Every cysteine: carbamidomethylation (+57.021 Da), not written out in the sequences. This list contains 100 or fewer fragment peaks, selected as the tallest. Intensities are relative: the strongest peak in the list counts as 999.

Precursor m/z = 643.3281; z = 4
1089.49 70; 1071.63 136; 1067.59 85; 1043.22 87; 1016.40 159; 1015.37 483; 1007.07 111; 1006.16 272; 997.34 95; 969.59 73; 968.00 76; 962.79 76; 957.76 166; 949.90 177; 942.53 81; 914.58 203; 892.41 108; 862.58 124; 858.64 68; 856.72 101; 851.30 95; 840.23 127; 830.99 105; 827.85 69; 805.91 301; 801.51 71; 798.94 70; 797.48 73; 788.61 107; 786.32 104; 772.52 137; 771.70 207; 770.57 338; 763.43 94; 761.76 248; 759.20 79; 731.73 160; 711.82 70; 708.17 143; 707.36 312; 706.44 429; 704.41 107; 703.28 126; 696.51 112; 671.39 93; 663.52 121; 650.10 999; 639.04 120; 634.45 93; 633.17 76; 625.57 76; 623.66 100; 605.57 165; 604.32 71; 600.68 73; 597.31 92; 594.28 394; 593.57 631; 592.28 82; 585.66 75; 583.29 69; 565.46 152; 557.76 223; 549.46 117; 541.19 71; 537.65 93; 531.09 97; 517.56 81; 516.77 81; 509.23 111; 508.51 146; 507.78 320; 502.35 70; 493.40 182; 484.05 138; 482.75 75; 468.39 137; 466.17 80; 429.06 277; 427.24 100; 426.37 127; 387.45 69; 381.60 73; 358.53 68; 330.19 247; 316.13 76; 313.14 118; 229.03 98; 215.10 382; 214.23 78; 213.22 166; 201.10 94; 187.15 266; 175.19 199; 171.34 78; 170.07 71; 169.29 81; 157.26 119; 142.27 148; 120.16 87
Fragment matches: 175.19 -> y1; 187.15 -> a2; 215.10 -> b2; 330.19 -> b3; 429.06 -> b4 or y7 2+; 493.40 -> y8 2+; 593.57 -> y10 2+; 650.10 -> y11 2+; 706.44 -> y12 2+; 770.57 -> y13 2+; 805.91 -> y14 2+; 856.72 -> y15 2+; 942.53 -> b9-H2O; 957.76 -> y17 2+; 1015.37 -> y18 2+
Best hit: ITDVIDSDTAQLIAEEMGHTVRR
Posterior probability: 99%
PTMs: none | Elemental formula: C107H180N32O39S | Calculated monoisotopic mass: 2569.2806 Da | Matched intensity: 34% | Cleavages seen: 12 of 22 | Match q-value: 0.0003 | Protein match: Translation initiation factor IF-2 (infB, A0A2N9AQR3) | Protein positions: 440-462 | Protein's organism: Methylorubrum extorquens | Neutral mass: 2569.283 Da

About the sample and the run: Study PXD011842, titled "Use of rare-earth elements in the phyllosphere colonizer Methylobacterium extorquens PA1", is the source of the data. The sample originates from Methylorubrum extorquens PA1. Proteolysis: trypsin. Setup: Orbitrap Fusion, HCD. Fragment tolerance: 0.5 m/z.